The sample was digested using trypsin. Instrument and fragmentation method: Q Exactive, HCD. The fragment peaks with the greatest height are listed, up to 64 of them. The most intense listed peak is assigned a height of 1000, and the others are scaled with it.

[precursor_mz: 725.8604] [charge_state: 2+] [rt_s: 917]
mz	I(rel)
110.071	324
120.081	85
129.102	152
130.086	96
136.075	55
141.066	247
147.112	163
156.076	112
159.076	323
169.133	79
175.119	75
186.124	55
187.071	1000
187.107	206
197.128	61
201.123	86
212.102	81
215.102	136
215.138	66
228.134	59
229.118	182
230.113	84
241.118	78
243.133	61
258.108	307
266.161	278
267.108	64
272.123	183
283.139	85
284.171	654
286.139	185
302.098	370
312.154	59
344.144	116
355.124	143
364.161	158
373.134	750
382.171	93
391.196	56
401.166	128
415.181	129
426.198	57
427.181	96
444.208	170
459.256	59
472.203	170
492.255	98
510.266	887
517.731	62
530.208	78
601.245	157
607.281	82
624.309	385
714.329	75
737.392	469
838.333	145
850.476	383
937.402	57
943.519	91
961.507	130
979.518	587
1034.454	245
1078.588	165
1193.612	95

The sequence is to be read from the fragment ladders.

The precursor m/z of 725.8604 at charge 2+ translates to a neutral mass of 1449.706 Da.

From a start of water plus a proton (19.018), the y ions read from the C-terminal end:
y1 147.112: +128.094 = K
y2 284.171: +137.059 = H
y4 510.266: +226.095 = a mass that would fit E + P
y5 624.309: +114.043 = N
y6 737.392: +113.083 = L/I
y7 850.476: +113.084 = L/I
y8 979.518: +129.042 = E
y9 1078.588: +99.070 = V
y10 1193.612: +115.024 = D
What remains between the final y ion and the whole peptide (MH+)? 257.10 = a mass that would fit A + W, or C(+57.02) + P, or E + Q

The b ions, taken from the N-terminus, build up from a proton (1.007):
b ion 187.071: +186.064 = a mass that would fit W, or A + D, or E + G
b ion 258.108: +71.037 = A
b ion 373.134: +115.026 = D
b ion 472.203: +99.069 = V
b ion 601.245: +129.042 = E
b ion 714.329: +113.084 = L/I

Together the steps give [gap 186.064]ADVELLN[gap 226.095]HK, with each open stretch written as its mass. L stands for leucine or isoleucine, which have the same mass.

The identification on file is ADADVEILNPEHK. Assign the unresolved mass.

186.064 = AD (calculated 186.064)
226.095 = PE (calculated 226.095)
Calculated mass 1449.710 Da; observed 1449.706 Da.

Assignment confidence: secure, 99%
Labelled peaks:
* 147.112 = y1
* 284.171 = y2
* 510.266 = y4
* 624.309 = y5
* 737.392 = y6
* 850.476 = y7
* 979.518 = y8
* 1078.588 = y9
* 1193.612 = y10
* 187.071 = b2
* 258.108 = b3
* 373.134 = b4
* 472.203 = b5
* 601.245 = b6
* 714.329 = b7
* 129.102 = y1-H2O
* 130.086 = y1-NH3
* 266.161 = y2-H2O
* 492.255 = y4-H2O
* 607.281 = y5-NH3
* 961.507 = y8-H2O
* 355.124 = b4-H2O
* 159.076 = a2
* 230.113 = a3
* 444.208 = a5
* 187.107 = int. DV-CO
* 201.123 = int. VE-CO
* 212.102 = int. NP
* 215.102 = int. DV
* 215.138 = int. EI-CO
* 228.134 = int. LN
* 229.118 = int. VE
* 243.133 = int. EI
* 267.108 = int. EH
* 286.139 = int. ADV
* 302.098 = int. DAD
* 344.144 = int. DVE
* 364.161 = int. PEH
* 401.166 = int. DADV
* 415.181 = int. ADVE
* 110.071 = imm(H)